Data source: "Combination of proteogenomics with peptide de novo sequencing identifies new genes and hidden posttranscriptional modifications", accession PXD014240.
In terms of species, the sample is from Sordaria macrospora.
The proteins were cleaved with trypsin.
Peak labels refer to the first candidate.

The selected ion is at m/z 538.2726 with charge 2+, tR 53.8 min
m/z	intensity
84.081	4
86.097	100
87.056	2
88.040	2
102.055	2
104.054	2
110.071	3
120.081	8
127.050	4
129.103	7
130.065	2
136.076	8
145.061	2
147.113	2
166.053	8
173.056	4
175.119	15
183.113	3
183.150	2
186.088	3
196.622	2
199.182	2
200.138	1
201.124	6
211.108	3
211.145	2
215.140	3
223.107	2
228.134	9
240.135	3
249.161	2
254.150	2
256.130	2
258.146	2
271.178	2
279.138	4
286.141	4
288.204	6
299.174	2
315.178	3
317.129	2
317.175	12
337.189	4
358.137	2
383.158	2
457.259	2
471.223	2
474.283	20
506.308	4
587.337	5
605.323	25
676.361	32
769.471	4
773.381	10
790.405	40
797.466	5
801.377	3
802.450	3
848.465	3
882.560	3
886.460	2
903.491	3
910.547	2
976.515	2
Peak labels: 86.10 is imm L/I, 87.06 is imm N, 88.04 is imm D, 104.05 is imm M, 145.06 is a2+, 173.06 is b2+, 175.12 is y1+, 186.09 is internal-NA, 200.14 is internal-IN-CO, 228.13 is internal-IN, 258.15 is a3+, 271.18 is y2-NH3+, 286.14 is b3+, 288.20 is y2+, 299.17 is internal-INA, 317.13 is internal-NAM, 383.16 is b4-NH3+, 457.26 is y3-NH3+, 471.22 is b5+, 474.28 is y3+, 605.32 is y4+, 676.36 is y5+, 773.38 is y6-NH3+, 790.41 is y6+, 886.46 is y7-NH3+, 903.49 is y7+
Match: GDINAMWLR - 0.99
PTMs: none; Formula: C47H74N14O13S; Theoretical neutral mass: 1074.5280 Da; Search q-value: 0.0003; Measured neutral mass: 1074.531 Da; Termini: one end was not made by the enzyme